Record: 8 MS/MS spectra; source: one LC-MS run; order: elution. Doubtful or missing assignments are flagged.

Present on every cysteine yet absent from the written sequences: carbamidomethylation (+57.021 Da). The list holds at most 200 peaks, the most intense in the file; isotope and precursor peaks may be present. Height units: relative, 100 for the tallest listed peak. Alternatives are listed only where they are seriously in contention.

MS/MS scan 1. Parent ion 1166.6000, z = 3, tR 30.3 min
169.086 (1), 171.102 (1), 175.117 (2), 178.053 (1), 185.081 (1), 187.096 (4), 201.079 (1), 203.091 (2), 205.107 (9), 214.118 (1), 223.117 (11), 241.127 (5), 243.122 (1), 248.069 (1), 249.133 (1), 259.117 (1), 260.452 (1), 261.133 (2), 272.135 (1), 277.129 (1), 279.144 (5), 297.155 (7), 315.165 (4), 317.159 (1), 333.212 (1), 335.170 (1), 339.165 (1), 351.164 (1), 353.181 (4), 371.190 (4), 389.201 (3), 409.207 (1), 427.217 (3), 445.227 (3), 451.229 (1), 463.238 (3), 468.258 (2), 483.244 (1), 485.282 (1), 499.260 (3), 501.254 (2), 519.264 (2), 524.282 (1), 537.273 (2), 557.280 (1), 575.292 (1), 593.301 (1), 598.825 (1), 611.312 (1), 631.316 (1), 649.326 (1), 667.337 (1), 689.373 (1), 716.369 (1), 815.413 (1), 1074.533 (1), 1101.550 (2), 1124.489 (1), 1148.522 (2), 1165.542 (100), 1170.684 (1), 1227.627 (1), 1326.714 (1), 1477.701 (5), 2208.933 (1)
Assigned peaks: none made
Putative IDs: no reliable match

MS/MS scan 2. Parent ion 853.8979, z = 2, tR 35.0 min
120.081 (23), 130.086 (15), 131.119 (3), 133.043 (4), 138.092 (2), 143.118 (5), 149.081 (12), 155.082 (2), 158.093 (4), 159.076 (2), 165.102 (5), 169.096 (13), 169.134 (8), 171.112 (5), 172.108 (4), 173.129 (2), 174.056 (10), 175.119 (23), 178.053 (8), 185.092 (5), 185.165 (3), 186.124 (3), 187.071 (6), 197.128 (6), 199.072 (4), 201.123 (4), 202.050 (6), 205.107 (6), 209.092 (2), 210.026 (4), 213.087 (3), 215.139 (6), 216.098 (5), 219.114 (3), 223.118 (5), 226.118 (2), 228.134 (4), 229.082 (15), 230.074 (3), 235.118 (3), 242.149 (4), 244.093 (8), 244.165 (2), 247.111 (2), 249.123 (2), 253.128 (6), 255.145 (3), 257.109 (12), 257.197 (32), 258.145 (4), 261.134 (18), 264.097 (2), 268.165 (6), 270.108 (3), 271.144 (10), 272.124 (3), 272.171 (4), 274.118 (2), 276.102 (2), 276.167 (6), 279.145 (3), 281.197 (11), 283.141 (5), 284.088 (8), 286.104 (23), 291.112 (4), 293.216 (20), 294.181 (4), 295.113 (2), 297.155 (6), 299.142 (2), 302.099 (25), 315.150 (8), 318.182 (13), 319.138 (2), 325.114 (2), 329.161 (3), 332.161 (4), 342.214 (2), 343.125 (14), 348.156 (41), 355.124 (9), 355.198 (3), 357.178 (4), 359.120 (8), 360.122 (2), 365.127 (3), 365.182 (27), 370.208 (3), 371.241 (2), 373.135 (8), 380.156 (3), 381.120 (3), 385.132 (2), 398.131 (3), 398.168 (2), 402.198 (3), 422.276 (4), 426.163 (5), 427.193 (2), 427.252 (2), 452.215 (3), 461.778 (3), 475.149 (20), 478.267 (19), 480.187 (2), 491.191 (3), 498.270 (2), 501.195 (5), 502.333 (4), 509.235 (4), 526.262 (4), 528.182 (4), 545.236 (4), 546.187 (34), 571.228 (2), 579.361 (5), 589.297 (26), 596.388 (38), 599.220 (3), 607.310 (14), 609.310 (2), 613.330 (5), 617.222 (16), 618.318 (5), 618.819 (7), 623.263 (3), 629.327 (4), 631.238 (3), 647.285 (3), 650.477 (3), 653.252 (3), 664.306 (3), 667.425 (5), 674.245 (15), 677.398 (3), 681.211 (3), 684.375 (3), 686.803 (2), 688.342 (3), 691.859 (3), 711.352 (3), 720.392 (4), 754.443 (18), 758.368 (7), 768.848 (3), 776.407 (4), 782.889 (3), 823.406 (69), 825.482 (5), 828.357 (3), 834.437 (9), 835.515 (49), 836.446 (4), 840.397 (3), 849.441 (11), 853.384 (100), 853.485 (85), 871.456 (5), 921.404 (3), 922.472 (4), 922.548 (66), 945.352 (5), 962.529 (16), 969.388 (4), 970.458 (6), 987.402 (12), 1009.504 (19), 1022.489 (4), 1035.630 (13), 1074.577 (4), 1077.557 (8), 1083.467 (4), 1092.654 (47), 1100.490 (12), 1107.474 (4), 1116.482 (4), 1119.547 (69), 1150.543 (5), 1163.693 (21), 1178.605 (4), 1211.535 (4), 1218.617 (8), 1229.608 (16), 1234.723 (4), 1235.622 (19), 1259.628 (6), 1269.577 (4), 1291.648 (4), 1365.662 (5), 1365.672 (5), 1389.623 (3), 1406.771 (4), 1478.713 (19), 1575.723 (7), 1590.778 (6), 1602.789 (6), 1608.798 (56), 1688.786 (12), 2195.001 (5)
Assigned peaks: imm(F) = 120.081, imm(C(cam)) = 133.043, a2 = 143.118, y1-NH3 = 158.093, b2 = 171.112, y1 = 175.119, y2 = 276.167, b3 = 318.182, y5 = 589.297, y12-NH3²⁺ = 686.803, y13²⁺ = 768.848, y7 = 823.406, y8 = 922.472, y9 = 1009.504, b10-H2O = 1100.490, y11 = 1229.608, y12 = 1389.623
Putative IDs:
* VAFCGYSVPHPSETR, likely, 80%
* none of these, long shot, 20%

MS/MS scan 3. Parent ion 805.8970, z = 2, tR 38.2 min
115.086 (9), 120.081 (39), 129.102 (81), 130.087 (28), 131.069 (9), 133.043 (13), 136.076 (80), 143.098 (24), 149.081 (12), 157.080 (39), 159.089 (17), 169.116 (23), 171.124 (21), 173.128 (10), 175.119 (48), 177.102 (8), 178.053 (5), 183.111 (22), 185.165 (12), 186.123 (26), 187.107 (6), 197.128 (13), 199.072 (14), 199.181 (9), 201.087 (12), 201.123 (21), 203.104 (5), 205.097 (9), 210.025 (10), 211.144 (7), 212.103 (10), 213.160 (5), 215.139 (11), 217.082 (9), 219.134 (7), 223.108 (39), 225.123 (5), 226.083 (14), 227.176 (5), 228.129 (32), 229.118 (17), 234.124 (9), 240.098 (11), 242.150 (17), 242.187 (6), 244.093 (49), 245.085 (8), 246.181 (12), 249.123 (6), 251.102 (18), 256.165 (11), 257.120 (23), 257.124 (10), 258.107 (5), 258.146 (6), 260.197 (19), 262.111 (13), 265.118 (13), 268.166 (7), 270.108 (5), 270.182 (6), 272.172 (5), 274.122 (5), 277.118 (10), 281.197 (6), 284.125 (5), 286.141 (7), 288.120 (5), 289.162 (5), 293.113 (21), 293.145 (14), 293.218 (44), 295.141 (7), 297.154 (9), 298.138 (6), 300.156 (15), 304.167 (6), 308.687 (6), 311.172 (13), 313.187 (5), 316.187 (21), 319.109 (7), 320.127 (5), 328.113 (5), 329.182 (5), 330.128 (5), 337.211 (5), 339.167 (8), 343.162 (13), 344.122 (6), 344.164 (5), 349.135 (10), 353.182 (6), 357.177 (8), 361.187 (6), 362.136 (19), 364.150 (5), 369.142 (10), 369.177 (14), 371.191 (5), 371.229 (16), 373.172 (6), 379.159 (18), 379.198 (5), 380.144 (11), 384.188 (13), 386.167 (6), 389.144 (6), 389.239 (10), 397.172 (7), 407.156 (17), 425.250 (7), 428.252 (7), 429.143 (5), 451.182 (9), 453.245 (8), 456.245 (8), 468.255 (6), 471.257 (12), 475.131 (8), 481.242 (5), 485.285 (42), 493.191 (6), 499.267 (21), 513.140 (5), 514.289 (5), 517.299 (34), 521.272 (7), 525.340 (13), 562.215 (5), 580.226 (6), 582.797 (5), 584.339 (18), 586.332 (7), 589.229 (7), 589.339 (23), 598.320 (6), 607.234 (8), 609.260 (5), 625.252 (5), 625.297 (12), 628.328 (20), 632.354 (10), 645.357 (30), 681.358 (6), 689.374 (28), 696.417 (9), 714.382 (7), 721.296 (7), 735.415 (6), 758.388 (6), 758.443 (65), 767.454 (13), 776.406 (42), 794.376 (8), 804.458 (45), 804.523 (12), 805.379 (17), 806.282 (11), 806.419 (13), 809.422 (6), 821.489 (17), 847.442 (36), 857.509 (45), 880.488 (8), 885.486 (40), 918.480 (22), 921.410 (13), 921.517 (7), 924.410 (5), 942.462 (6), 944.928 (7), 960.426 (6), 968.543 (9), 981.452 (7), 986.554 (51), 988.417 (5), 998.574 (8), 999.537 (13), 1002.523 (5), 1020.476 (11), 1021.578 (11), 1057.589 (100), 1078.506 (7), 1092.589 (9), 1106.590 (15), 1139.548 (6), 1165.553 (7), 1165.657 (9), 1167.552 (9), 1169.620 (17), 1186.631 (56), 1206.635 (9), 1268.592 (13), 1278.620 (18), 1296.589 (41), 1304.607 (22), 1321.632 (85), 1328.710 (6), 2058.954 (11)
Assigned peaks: y1-H2O = 129.102, y1-NH3 = 130.087, imm(Y) = 136.076, y2-H2O = 242.187, b3-H2O = 244.093, y2 = 260.197, internal AEV = 300.156, internal EAE = 330.128, internal QEL-H2O = 353.182, internal SYE-H2O = 362.136, internal YEA = 364.150, internal QEL = 371.191, y3-H2O = 371.229, internal SYE = 380.144, internal QQE = 386.167, y3 = 389.239, b4-H2O = 407.156, internal SYEA = 451.182, internal YEAE = 493.191, y4 = 517.299, b6-H2O = 607.234, b6 = 625.252, y5-NH3 = 628.328, y5 = 645.357, y6 = 758.443, y7 = 857.509, y8-H2O = 968.543, y8 = 986.554, y9 = 1057.589, y10 = 1186.631
Putative IDs:
* SSSYEAEVLQQELK, near certain, 99%
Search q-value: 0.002

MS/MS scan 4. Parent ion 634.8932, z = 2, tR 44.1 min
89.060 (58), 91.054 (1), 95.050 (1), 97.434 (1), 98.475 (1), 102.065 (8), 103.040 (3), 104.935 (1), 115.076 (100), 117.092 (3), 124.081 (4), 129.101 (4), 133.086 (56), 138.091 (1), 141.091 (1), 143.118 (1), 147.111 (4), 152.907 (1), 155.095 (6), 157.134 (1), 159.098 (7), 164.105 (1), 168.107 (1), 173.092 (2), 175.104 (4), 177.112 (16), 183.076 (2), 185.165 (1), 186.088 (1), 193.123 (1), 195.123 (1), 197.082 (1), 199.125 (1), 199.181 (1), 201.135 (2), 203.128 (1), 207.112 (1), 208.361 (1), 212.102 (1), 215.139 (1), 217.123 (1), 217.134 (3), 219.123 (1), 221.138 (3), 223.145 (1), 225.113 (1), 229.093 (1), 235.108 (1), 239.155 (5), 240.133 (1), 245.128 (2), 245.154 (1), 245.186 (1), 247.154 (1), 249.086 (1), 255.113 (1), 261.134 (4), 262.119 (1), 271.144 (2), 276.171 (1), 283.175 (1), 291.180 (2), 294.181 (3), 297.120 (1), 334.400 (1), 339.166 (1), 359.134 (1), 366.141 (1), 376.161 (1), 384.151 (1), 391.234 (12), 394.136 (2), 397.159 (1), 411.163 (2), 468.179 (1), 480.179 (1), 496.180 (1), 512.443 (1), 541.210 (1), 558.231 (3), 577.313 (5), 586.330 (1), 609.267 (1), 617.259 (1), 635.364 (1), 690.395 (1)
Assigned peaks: none made
Putative IDs: not identified

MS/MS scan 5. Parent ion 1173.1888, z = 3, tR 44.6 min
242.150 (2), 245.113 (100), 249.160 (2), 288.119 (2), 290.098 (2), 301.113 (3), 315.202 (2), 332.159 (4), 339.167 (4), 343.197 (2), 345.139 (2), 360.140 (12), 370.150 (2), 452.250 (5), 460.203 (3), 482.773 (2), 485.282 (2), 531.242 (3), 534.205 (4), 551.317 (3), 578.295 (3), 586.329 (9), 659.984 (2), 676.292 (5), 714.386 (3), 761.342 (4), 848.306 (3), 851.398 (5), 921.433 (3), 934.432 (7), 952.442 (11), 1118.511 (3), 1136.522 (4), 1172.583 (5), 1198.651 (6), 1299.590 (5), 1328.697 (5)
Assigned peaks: none made
Putative IDs: not identified

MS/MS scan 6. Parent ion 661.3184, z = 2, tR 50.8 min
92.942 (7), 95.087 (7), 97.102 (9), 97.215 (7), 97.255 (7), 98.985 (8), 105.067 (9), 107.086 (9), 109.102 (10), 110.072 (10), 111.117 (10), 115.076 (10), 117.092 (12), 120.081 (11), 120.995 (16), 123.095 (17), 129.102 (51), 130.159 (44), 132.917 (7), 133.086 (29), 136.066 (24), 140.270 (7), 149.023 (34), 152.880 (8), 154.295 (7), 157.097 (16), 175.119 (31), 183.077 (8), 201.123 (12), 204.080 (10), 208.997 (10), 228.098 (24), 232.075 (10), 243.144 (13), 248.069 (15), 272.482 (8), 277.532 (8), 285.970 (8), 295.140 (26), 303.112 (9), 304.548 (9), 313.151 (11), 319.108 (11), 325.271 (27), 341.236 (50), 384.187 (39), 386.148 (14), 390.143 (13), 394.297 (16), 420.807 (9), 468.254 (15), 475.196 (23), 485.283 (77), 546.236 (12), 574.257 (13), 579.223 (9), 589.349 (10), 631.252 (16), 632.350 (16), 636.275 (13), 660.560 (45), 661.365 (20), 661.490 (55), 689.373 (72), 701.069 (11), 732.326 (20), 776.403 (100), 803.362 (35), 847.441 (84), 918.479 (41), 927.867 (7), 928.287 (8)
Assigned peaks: none made
Putative IDs: none found

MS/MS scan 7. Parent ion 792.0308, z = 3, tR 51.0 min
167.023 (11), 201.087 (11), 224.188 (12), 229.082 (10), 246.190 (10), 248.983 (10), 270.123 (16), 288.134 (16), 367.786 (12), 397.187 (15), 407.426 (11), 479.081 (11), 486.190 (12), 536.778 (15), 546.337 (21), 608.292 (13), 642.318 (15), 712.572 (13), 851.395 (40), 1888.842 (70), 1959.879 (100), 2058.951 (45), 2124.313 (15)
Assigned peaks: none made
Putative IDs: no peptide assigned

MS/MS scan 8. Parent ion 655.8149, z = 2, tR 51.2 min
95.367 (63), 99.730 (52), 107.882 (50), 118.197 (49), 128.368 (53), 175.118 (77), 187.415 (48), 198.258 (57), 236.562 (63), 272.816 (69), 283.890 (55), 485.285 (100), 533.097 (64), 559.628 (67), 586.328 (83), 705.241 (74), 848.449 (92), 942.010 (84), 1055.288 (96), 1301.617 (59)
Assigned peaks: none made
Putative IDs: no peptide assigned

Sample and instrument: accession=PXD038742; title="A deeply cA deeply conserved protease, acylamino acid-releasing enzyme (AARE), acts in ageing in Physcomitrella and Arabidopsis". Digest: trypsin. The mass spectrometer was Q Exactive.